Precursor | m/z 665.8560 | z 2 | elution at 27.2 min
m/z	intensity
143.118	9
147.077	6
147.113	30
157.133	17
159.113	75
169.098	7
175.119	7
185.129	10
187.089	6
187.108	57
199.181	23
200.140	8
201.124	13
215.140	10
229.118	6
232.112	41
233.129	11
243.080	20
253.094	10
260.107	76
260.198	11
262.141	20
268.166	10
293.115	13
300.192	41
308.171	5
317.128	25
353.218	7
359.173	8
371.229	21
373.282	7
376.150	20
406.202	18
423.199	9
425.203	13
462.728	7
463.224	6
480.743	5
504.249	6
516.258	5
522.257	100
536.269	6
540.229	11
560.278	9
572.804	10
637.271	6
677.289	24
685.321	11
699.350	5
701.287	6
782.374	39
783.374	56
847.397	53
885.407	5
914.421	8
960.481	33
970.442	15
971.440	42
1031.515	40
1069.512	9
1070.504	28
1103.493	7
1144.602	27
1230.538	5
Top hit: SVLAIGIHDYDK, probability 99%
Elemental formula: C60H95N15O19 | Calculated monoisotopic mass: 1329.6929 Da | Precursor mass error: +3.4 ppm | Bonds covered: 9 of 11
Ion assignments:
143.118	9	none
147.077	6	none
147.113	30	y1
157.133	17	none
159.113	75	a2
169.098	7	b2-H2O
175.119	7	none
185.129	10	none
187.089	6	none
187.108	57	b2
199.181	23	none
200.140	8	none
201.124	13	none
215.140	10	none
229.118	6	none
232.112	41	none
233.129	11	none
243.080	20	none
253.094	10	none
260.107	76	none
260.198	11	none
262.141	20	y2
268.166	10	none
293.115	13	none
300.192	41	b3
308.171	5	int GIH
317.128	25	none
353.218	7	b4-H2O
359.173	8	none
371.229	21	b4
373.282	7	none
376.150	20	none
406.202	18	none
423.199	9	int GIHD
425.203	13	y3
462.728	7	none
463.224	6	none
480.743	5	y8(2+)
504.249	6	none
516.258	5	y9(2+)
522.257	100	none
536.269	6	none
540.229	11	y4
560.278	9	none
572.804	10	y10(2+)
637.271	6	none
677.289	24	y5
685.321	11	none
699.350	5	none
701.287	6	none
782.374	39	none
783.374	56	none
847.397	53	y7
885.407	5	none
914.421	8	none
960.481	33	y8
970.442	15	none
971.440	42	none
1031.515	40	y9
1069.512	9	none
1070.504	28	none
1103.493	7	none
1144.602	27	y10
1230.538	5	none
Likely interfering peptide: VC[+57.0215]VGMPYPYDK [z=2] - 260.107 = b2, 359.173 = b3, 522.257 = y4, 685.321 = y5, 782.374 = y6, 970.442 = y8

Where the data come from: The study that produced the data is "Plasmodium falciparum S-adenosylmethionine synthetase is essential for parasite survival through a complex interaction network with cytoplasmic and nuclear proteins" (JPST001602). Experimental condition: organism: Plasmodium falciparum; strain: NF54; extract: streptavidin pull-down of biotinylated proteins; method: nanoLC-MS/MS Orbitrap Exploris 480 DDA positive mode. The digestion used trypsin. Spectra were acquired by HCD fragmentation.